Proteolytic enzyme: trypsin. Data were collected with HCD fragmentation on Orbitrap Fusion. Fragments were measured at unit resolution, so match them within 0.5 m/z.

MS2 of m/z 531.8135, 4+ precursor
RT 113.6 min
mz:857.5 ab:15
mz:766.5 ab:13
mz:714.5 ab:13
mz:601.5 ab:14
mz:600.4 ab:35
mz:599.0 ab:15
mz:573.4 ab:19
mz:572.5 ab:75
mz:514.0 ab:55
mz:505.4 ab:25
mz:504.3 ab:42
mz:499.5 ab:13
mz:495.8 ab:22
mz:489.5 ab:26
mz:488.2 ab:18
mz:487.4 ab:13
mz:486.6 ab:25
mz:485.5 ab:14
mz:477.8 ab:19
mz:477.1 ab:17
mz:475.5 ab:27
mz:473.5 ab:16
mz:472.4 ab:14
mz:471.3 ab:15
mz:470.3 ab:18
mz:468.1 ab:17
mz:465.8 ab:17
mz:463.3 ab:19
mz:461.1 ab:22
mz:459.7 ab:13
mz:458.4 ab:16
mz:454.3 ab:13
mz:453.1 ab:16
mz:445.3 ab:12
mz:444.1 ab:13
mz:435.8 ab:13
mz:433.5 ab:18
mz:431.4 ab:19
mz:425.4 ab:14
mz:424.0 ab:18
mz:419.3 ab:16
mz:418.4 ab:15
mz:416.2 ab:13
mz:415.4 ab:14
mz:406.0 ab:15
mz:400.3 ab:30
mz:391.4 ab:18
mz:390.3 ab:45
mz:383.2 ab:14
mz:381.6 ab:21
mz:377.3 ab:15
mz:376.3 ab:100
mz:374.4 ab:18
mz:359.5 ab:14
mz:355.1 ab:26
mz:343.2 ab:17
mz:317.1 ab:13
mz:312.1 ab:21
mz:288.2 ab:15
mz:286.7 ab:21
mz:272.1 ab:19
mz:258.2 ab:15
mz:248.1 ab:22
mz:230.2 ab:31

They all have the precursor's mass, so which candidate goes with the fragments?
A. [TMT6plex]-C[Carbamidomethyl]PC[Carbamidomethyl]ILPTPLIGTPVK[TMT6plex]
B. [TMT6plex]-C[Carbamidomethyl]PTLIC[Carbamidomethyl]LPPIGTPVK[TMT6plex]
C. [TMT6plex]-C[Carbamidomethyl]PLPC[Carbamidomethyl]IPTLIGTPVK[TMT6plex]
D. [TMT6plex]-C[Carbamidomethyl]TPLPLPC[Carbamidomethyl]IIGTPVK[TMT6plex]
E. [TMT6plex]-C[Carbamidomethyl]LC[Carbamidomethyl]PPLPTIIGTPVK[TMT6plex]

Candidate C, [TMT6plex]-C[Carbamidomethyl]PLPC[Carbamidomethyl]IPTLIGTPVK[TMT6plex].

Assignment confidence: confident
Assignments: 376.3 (y1), 377.3 (y1 M+1), 390.3 (b1), 458.4 (y2-17), 475.5 (y2), 572.5 (y3), 573.4 (y3 M+1), 600.4 (b3), 601.5 (b3 M+1), 714.5 (y11^2), 857.5 (b5)